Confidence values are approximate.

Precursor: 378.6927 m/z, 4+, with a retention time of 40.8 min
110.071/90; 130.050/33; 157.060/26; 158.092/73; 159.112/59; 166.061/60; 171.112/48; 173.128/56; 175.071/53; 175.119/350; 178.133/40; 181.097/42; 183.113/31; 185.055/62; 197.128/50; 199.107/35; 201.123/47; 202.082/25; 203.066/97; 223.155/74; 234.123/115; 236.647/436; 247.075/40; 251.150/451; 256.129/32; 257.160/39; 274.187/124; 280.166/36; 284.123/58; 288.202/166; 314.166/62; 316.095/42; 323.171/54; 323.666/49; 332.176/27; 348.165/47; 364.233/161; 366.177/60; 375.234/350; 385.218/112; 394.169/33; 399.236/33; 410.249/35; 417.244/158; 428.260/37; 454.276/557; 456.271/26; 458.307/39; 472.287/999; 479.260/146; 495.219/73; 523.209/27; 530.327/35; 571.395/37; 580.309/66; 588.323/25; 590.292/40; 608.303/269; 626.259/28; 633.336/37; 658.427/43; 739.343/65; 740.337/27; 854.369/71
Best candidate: LHIDEMDSVPTVR (99%)
Elemental formula: C64H106N18O22S
Monoisotopic mass: 1510.7450 Da
Precursor error: -2.2 ppm
Share of listed intensity explained: 75%
Bonds covered: 10 of 12
Source protein: Vascular cell adhesion protein 1 (VCAM1, P19320)
Location: 199-211
Organism: Homo sapiens
Measured neutral mass: 1510.742 Da
Residues the ladder does not order: L1-H2, S8-V9
Annotated peaks:
m/z 175.119: y(1)
m/z 274.187: y(2)
m/z 375.234: y(3)
m/z 472.287: y(4)
m/z 236.647: y(4)++
m/z 251.150: b(2)
m/z 364.233: b(3)
m/z 479.260: b(4)
m/z 608.303: b(5)
m/z 739.343: b(6)
m/z 854.369: b(7)
m/z 158.092: y(1)-NH3
m/z 257.160: y(2)-NH3
m/z 454.276: y(4)-H2O
m/z 590.292: b(5)-H2O
m/z 223.155: a(2)
m/z 580.309: a(5)
m/z 171.112: PT-CO internal
m/z 173.128: TV-CO internal
m/z 175.071: DS-CO internal
m/z 181.097: PT-H2O internal
m/z 183.113: TV-H2O internal
m/z 185.055: DS-H2O internal
m/z 197.128: VP internal
m/z 199.107: PT internal
m/z 201.123: TV internal
m/z 203.066: DS internal
m/z 247.075: MD internal
m/z 366.177: HID internal
m/z 495.219: HIDE internal
m/z 110.071: imm. H

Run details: The sample was obtained from Homo sapiens. enzyme=trypsin. Peptides were fragmented with HCD.